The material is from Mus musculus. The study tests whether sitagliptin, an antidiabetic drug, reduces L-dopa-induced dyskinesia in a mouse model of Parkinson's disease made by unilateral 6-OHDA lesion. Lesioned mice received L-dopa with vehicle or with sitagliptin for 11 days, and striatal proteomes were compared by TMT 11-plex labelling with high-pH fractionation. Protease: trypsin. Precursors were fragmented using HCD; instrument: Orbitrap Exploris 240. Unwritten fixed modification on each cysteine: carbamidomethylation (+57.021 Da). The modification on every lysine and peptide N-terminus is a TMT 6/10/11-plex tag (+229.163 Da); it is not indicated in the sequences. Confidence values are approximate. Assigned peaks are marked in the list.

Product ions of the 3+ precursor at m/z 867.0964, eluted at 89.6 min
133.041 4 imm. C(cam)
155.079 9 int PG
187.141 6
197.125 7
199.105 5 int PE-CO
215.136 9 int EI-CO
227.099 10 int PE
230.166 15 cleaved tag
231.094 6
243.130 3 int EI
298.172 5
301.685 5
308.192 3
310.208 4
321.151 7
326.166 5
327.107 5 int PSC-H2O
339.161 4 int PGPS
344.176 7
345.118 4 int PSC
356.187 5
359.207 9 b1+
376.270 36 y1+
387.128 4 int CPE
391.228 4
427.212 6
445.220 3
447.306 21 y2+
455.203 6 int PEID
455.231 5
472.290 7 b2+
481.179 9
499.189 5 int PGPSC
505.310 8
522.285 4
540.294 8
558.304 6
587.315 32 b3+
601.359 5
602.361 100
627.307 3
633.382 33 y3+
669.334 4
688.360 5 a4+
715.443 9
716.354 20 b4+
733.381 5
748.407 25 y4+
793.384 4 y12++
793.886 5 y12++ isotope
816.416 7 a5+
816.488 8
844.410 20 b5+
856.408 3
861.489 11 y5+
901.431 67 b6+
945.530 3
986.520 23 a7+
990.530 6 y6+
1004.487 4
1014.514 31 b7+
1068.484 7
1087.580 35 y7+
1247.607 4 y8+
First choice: ELDEQGLPGPSCPEIDWAK
Est. probability: 99%
PTMs: only the fixed ones
Molecular formula: C109[13C]8H181N25[15N]2O37S
Calculated mass: 2598.3041 Da
Precursor error: -14.1 ppm
Share of listed intensity explained: 65%
Bond coverage: 15 of 18
Organism: Mus musculus
Measured neutral mass: 2598.267 Da